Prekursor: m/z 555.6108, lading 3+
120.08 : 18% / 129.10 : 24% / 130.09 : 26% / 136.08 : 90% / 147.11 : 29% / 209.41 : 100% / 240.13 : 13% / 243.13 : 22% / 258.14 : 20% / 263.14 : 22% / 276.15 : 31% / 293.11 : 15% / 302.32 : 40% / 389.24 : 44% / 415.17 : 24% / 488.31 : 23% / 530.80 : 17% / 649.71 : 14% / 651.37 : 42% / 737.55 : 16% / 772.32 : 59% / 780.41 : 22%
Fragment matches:
147.11: y1 +K
276.15: y2 +E
389.24: y3 +L
488.31: y4 +V
651.37: y5 +Y
780.41: y6 +E
415.17: b3 +YNH
772.32: b6 +LED
129.10: y1-H2O
130.09: y1-NH3
258.14: y2-H2O
243.13: int. LE
263.14: int. YV
293.11: int. EY
136.08: Y immonium
Proposed sequence: YNHLEDLEYVLEK
ID confidence: 99%
Precursor mass error: +0.7 ppm
Explained intensity: 69%
Cleavages seen: 8 of 12
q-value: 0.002
Protein: Ornithine aminotransferase (G6F51_006759, A0A9P6YAE9)
Protein's organism: Rhizopus oryzae
Neutral mass: 1663.811 Da
Stretches of unproven order: Y1-H3, L4-D6

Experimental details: The study covers Hordeum vulgare and Rhizopus arrhizus. Conditions of this sample: treatment: solid-state fermentation with Rhizopus oryzae; material: brewer's spent grain. The digestion used trypsin. Instrument: Q Exactive HF; fragmentation: HCD.